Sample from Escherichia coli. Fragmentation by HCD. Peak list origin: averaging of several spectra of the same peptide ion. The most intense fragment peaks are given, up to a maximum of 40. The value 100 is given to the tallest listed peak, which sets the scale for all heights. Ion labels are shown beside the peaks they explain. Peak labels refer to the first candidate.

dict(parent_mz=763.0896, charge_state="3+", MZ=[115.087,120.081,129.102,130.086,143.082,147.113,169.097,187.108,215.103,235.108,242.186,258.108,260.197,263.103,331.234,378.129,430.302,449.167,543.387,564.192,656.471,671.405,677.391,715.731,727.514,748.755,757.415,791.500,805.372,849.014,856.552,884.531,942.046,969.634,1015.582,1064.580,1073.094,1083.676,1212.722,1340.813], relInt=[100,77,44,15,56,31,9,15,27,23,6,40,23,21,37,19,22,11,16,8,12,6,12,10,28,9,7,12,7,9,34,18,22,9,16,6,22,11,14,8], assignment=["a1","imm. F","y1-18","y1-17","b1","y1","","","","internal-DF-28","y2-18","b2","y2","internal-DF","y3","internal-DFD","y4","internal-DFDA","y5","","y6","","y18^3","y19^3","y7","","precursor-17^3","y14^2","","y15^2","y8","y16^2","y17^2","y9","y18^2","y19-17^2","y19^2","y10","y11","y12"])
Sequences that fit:
1. (carb)-VDFDADKLKENLEALLVALK	99%
Modifications: carbamylation on the N-terminus
Formula: C103H171N25O33
Calculated mass: 2286.2471 Da
Source protein: Large ribosomal subunit protein uL1 (rplA, P0A7L0)